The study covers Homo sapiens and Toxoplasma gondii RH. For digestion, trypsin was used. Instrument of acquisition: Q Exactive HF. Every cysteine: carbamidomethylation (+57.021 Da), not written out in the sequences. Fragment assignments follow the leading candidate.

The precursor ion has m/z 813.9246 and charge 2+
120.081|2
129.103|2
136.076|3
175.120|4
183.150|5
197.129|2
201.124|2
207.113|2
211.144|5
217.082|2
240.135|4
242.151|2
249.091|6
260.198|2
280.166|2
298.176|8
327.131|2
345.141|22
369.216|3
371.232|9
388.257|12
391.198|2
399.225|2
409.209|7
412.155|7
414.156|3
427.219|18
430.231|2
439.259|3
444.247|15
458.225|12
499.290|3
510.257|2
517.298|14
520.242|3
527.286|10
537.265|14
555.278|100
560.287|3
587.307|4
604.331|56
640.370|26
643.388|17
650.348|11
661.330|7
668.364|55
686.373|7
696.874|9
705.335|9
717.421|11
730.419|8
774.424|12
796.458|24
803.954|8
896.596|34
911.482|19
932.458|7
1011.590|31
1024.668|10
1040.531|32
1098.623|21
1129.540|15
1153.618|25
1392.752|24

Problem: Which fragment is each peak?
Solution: 175.120 is y1 | 560.287 is y4 | 774.424 is y6 | 911.482 is y7 | 1040.531 is y8 | 1153.618 is y9 | 1392.752 is y12 | 696.874 is y12^2 | 587.307 is b6 | 427.219 is b8^2 | 207.113 is a2 | 120.081 is Imm-F

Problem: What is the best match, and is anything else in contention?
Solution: SFPAAIEHTIQWAR [99%]

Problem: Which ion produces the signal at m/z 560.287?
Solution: That's y4 at m/z 560.287, in other words the last 4 residues (QWAR), charge 1+.

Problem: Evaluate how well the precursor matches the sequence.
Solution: Theoretical m/z 813.9230; mass error +2.0 ppm.

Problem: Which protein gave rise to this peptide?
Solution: Ubiquitin-like modifier-activating enzyme 6 (UBA6, A0AVT1, Homo sapiens), residues 629 to 642.

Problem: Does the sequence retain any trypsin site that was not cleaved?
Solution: None present.